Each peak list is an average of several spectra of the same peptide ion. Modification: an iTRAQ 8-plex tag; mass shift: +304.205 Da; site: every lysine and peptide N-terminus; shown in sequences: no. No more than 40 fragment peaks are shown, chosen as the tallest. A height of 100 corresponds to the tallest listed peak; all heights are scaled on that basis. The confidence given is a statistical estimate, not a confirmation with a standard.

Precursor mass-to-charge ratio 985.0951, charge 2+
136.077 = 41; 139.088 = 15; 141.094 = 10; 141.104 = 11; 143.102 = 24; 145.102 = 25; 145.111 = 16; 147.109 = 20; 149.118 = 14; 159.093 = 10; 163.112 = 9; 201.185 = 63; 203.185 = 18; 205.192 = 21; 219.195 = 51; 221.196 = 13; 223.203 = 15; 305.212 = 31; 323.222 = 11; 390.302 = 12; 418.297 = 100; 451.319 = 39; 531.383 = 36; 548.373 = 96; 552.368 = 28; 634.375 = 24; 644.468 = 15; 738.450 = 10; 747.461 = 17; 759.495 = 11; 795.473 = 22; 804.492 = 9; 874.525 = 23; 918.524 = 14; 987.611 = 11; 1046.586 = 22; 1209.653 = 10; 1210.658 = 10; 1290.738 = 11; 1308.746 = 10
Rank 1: LLIDDLSFSIPK (0.99)
Modifications: only the fixed ones | Chemical formula: C78[13C]14H153N19[15N]2O25 | Theoretical neutral mass: 1968.1757 Da | Bonds covered: 9 of 11 | Protein match: Energy-dependent translational throttle protein EttA (ettA, P0A9W3)
Peak identities:
305.212	intact tag
390.302	a1
418.297	b1
451.319	y1
531.383	b2
548.373	y2
644.468	b3
759.495	b4
874.525	b5
987.611	b6
1290.738	b9-H2O
1308.746	b9

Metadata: This one is from Escherichia coli. Fragmentation was carried out by HCD.